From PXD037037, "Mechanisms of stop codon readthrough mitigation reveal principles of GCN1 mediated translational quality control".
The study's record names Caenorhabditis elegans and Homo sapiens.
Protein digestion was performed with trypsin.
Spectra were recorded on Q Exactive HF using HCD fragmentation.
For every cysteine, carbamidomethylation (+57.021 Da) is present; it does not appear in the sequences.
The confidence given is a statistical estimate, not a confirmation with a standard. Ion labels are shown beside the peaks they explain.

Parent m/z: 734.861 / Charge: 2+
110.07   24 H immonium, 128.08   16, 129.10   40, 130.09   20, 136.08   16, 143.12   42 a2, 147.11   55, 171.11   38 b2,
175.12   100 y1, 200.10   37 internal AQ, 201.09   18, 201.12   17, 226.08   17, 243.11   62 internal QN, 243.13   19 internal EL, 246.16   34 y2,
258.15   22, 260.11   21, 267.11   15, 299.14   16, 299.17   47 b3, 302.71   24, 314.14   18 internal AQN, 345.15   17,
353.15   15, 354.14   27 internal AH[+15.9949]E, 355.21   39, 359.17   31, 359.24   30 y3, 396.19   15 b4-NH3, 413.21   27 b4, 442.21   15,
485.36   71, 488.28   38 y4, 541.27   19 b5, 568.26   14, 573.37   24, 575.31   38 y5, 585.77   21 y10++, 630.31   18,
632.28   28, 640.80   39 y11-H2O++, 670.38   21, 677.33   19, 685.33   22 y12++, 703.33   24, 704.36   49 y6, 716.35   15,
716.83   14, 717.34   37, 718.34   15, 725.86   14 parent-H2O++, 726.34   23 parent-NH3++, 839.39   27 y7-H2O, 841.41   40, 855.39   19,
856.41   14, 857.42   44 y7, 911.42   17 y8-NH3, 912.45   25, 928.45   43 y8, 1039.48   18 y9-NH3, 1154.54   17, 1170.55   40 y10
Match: VAQNQAH[+15.9949]ESELAR
How sure: likely
Measured neutral mass: 1467.707 Da